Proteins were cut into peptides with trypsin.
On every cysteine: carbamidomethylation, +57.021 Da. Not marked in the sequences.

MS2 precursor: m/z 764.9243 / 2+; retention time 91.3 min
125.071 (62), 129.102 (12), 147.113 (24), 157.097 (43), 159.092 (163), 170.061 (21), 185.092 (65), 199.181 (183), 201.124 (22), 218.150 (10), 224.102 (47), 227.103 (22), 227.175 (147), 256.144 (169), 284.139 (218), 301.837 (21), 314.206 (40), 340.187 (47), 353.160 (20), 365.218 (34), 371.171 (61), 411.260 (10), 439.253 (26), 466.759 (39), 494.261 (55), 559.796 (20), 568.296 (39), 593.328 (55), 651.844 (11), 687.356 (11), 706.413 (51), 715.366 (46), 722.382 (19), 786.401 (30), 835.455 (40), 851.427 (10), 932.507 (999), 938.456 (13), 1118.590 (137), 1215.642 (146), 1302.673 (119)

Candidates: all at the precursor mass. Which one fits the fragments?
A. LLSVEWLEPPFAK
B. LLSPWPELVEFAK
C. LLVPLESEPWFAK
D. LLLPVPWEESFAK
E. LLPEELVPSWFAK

B, i.e. LLSPWPELVEFAK. In terms of matched b and y ions, the counts are 9 for A, 17 for B, 6 for C, 6 for D and 6 for E.

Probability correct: 0.99
Fragment annotation: 129.102: y1-H2O | 147.113: y1 | 157.097: internal SP-CO | 159.092: imm. W | 185.092: internal SP | 199.181: a2 | 201.124: y2-NH3 | 218.150: y2 | 227.103: internal PE | 227.175: b2 | 256.144: internal PW-CO | 284.139: internal PW | 314.206: b3 | 340.187: internal PEL | 353.160: internal SPW-H2O | 365.218: y3 | 371.171: internal SPW | 411.260: b4 | 439.253: internal PELV | 466.759: y8²⁺ | 494.261: y4 | 559.796: y9²⁺ | 568.296: internal PELVE | 593.328: y5 | 651.844: y11²⁺ | 706.413: y6 | 715.366: internal PELVEF | 722.382: internal PWPELV | 835.455: y7 | 932.507: y8 | 1118.590: y9 | 1215.642: y10 | 1302.673: y11